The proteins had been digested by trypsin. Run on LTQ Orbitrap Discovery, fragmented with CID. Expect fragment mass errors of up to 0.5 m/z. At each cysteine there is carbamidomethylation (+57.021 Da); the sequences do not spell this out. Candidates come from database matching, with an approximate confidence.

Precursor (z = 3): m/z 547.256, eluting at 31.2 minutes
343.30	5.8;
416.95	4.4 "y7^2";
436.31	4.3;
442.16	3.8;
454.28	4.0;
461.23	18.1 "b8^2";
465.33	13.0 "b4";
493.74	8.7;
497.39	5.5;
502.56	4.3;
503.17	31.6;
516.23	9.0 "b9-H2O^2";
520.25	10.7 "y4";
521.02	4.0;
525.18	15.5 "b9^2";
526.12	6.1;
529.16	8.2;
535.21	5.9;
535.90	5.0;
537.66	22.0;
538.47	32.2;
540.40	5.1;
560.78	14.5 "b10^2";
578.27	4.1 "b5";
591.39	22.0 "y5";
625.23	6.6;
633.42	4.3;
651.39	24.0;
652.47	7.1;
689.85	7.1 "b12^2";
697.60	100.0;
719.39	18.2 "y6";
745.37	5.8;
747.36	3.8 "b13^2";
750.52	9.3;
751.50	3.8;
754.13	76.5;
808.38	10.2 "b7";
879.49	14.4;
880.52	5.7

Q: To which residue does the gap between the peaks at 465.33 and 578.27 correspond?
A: Subtraction gives 112.94, which matches the residue mass of leucine or isoleucine (L/I) (113.08).

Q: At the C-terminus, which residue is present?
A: K = lysine.

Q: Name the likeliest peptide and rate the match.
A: {"HQQALDDLQAEEDK": "99%"}

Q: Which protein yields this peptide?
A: Myosin-6 (Myh6, Q02566), residues 1005 to 1018 (not unique: other genes encoding it, 1).

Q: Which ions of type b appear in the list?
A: b4, b5, b7, b8, b9, b10, b12 and b13.

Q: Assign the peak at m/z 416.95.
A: m/z 416.95 is labelled y7^2, which refers to the last 7 residues (LQAEEDK), charge 2+.